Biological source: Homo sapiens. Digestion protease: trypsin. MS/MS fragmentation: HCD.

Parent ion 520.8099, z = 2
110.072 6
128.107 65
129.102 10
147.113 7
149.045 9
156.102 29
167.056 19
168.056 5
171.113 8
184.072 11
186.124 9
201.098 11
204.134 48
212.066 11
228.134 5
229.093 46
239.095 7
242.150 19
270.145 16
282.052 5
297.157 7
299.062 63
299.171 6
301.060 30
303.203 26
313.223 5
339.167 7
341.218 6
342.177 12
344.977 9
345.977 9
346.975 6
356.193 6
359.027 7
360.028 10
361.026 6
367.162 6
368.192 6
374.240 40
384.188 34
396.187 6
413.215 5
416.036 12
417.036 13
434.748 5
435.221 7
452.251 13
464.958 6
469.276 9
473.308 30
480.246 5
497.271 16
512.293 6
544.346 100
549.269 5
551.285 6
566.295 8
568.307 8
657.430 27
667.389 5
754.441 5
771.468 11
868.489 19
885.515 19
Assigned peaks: 544.35 = y6 | 128.11 = a1 | 204.13 = y2 | 229.09 = int NN | 374.24 = y4 | 384.19 = b3 | 473.31 = y5 | 156.10 = b1 | 657.43 = y7 | 303.20 = y3 | 242.15 = a2 | 868.49 = y9-NH3 | 885.52 = y9 | 270.15 = b2 | 497.27 = b4 | 342.18 = int NNI | 771.47 = y8 | 201.10 = int NN-CO | 129.10 = y1-H2O | 186.12 = y2-H2O | 469.28 = a4 | 568.31 = b5 | 171.11 = int AV | 147.11 = y1 | 299.17 = int NIA | 551.29 = b5-NH3 | 367.16 = b3-NH3 | 341.22 = int AVAV | 512.29 = parent-NH3++ | 356.19 = a3 | 434.75 = y9-NH3++ | 228.13 = int NI | 413.22 = int NNIA | 480.25 = b4-NH3 | 754.44 = y8-NH3
ID: (ac)-INNIAVAVGK 0.99
PTMs: acetylation on the N-terminus
Molecular formula: C46H81N13O14
Calculated mass: 1039.6026 Da
Precursor error: +2.5 ppm
Intensity explained: 68%
Bonds covered: 9 of 9
Source protein: Integral membrane protein GPR180 (GPR180, Q86V85)
Taxon: Homo sapiens
Stretches of unproven order: none